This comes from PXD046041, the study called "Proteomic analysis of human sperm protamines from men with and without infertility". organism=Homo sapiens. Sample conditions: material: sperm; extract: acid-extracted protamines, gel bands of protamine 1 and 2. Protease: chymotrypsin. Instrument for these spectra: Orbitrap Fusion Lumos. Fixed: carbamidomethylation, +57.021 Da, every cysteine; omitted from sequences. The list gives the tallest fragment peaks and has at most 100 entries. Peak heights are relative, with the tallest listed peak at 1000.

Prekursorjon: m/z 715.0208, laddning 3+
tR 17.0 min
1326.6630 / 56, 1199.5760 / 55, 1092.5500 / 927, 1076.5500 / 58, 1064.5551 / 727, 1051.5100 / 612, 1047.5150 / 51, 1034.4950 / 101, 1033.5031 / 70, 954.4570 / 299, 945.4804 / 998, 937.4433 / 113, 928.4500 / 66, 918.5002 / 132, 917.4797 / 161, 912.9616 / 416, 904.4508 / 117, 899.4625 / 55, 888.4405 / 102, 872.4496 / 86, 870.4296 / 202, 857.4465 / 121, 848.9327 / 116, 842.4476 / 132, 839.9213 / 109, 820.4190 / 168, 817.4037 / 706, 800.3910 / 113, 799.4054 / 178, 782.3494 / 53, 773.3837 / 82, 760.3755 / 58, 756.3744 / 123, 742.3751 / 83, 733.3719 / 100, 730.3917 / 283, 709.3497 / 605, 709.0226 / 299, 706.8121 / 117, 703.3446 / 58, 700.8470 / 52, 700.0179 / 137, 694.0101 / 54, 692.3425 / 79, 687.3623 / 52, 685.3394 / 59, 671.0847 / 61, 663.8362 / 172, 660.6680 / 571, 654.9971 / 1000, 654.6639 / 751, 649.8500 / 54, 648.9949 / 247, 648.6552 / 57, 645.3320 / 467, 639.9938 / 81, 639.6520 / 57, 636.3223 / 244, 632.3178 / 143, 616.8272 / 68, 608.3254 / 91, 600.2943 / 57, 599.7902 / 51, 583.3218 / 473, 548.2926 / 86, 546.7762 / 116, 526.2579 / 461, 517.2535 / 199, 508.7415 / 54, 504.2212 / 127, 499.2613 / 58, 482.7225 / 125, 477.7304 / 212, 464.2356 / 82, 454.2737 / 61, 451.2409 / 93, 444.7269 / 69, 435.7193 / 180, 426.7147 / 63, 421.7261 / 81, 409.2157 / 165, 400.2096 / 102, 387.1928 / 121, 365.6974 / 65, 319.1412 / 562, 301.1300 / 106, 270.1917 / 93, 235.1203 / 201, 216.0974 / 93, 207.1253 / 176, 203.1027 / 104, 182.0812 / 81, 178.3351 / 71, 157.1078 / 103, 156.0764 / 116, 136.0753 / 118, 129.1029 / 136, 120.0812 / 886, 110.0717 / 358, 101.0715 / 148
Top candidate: RLPSEFSQFPHGQKGQHY (confidence 99%)
PTMs: none
Chemical formula: C97H139N29O27
Monoisotopic mass: 2142.0395 Da
Intensity explained: 64%
Peptide ends: one end was not made by the enzyme
Interpreted peaks:
- y1, 182.0812
- y2, 319.1412
- y4, 504.2212
- y5, 632.3178
- y6, 760.3755
- y7, 817.4037
- y8, 954.4570
- y8 2+, 477.7304
- y9, 1051.5100
- y9 2+, 526.2579
- y10 2+, 599.7902
- y16 2+, 937.4433
- b2, 270.1917
- b4, 454.2737
- b5, 583.3218
- b6, 730.3917
- b6 2+, 365.6974
- b7 2+, 409.2157
- b8, 945.4804
- b9, 1092.5500
- b9 2+, 546.7762
- b11, 1326.6630
- b11 2+, 663.8362
- b12 2+, 692.3425
- b13 2+, 756.3744
- b14 2+, 820.4190
- b15 2+, 848.9327
- b16 2+, 912.9616
- y2-H2O, 301.1300
- y9-NH3, 1034.4950
- b7-H2O, 799.4054
- b7-NH3, 800.3910
- b7-H2O 2+, 400.2096
- b8-NH3, 928.4500
- b8-H2O 2+, 464.2356
- b15-H2O 2+, 839.9213
- b16-NH3 2+, 904.4508
- a8, 917.4797
- a9, 1064.5551
- prec-H2O 3+, 709.0226
- prec-NH3 3+, 709.3497
- internal PH-CO, 207.1253
- internal SQ, 216.0974
- internal PH, 235.1203
- internal HGQK, 451.2409
- internal PHGQK, 548.2926
- immonium Q, 101.0715
- immonium H, 110.0717
- immonium F, 120.0812
- immonium Y, 136.0753
- y10 2+ iso1, 600.2943